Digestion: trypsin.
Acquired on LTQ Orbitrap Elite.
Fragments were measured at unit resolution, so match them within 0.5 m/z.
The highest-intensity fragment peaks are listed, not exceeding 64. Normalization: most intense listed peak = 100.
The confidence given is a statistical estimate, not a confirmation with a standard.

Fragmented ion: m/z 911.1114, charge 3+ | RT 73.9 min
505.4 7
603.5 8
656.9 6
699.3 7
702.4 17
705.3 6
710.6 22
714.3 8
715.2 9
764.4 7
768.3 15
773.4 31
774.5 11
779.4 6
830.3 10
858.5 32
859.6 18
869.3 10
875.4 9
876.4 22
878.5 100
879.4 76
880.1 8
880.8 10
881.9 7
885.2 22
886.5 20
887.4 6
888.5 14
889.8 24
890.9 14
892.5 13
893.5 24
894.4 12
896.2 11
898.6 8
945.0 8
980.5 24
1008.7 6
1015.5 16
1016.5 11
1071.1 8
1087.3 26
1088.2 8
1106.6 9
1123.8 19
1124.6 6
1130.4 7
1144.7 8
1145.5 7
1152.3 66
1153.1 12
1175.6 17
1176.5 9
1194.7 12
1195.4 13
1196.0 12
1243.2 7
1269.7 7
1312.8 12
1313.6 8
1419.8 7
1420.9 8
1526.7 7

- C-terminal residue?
  Arginine [R].

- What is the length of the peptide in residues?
  The peptide has 25 residues.

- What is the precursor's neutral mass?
  Neutral mass: 2730.312 Da; formula: (m/z − 1.00728) × 3.

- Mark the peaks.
  603.5 y_5 | 656.9 b_13^2 | 702.4 y_6 | 705.3 b_14^2 | 710.6 y_12^2 or b_20^3 | 715.2 b_8 | 773.4 y_7 | 774.5 y_7 isotope | 830.3 y_22^3 | 858.5 b_16^2 | 876.4 y_15^2 | 886.5 y_8 | 887.4 y_8 isotope | 945.0 y_16^2 | 980.5 b_10 | 1015.5 y_9 | 1016.5 y_9 isotope | 1087.3 y_19^2 | 1144.7 y_20^2 | 1175.6 y_10 | 1176.5 y_10 isotope | 1195.4 y_21^2 | 1419.8 y_12 | 1420.9 y_12 isotope

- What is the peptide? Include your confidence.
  {"SGVVTDGVKHSMNPFC(cam)EIAVEEAVR": "confident, 99%"}

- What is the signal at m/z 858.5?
  m/z: 858.5 | Ion: b_16^2 | Description: the first 16 residues (SGVVTDGVKHSMNPFC), charge 2+